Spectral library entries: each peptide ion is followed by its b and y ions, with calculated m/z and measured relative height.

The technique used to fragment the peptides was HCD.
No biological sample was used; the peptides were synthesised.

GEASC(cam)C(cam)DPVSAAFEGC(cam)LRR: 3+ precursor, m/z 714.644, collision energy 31
175.119 [4] "y1+"
187.071 [28] "b2+"
258.108 [9] "b3+"
345.140 [4] "b4+"
504.756 [1] "y8++"
540.274 [2] "y9++"
583.790 [5] "y10++"
633.325 [2] "y11++"
661.356 [4] "y5+"
681.851 [100] "y12++"
739.364 [21] "y13++"
819.380 [41] "y14++"
899.395 [25] "y15++"
942.911 [26] "y16++"
978.430 [11] "y17++"

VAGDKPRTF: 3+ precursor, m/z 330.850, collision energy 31
166.086 [2] "y1+"
171.113 [3] "b2+"
267.134 [2] "y2+"
324.695 [4] "y5++"
382.208 [2] "y6++"
410.719 [6] "y7++"
423.235 [5] "y3+"
446.238 [5] "y8++"
520.288 [100] "y4+"
648.383 [16] "y5+"
763.410 [5] "y6+"
820.431 [5] "y7+"

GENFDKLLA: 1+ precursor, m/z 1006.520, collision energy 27
187.071 [2] "b2+"
301.114 [12] "b3+"
444.318 [12] "y4+"
448.183 [10] "b4+"
559.345 [4] "y5+"
563.210 [21] "b5+"
691.305 [17] "b6+"
706.413 [2] "y6+"
804.389 [100] "b7+"
820.456 [5] "y7+"
917.473 [75] "b8+"

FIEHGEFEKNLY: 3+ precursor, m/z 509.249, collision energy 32
182.081 [100] "y1+"
261.160 [24] "b2+"
264.134 [7] "b4++"
292.645 [2] "b5++"
295.165 [27] "y2+"
357.166 [8] "b6++"
390.202 [4] "b3+"
409.208 [4] "y3+"
527.261 [12] "b4+"
537.303 [33] "y4+"
559.269 [6] "b9++"
568.772 [47] "y9++"
584.283 [12] "b5+"
616.291 [46] "b10++"
633.293 [30] "y10++"
666.346 [16] "y5+"
672.833 [13] "b11++"
689.836 [30] "y11++"
713.325 [43] "b6+"
813.414 [11] "y6+"
860.394 [20] "b7+"
942.457 [4] "y7+"
989.436 [33] "b8+"
999.478 [21] "y8+"
1117.531 [12] "b9+"
1136.537 [3] "y9+"

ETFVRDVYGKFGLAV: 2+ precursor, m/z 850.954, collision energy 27
189.123 [13] "y2+"
231.098 [11] "b2+"
302.207 [5] "y3+"
359.229 [5] "y4+"
378.166 [12] "b3+"
506.297 [21] "y5+"
598.309 [9] "b10++"
633.336 [12] "b5+"
671.843 [59] "b11++"
691.414 [19] "y7+"
700.354 [45] "b12++"
735.909 [14] "y13++"
748.362 [21] "b6+"
756.896 [52] "b13++"
786.433 [20] "y14++"
792.414 [72] "b14++"
847.431 [55] "b7+"
854.477 [12] "y8+"
953.545 [6] "y9+"
1010.494 [100] "b8+"
1067.516 [40] "b9+"
1195.611 [61] "b10+"
1342.679 [11] "b11+"

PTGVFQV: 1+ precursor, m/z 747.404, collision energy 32
199.108 [22] "b2+"
246.145 [17] "y2+"
256.129 [67] "b3+"
355.198 [100] "b4+"
393.213 [20] "y3+"
492.282 [1] "y4+"
502.266 [41] "b5+"
549.303 [2] "y5+"
630.325 [23] "b6+"
650.351 [2] "y6+"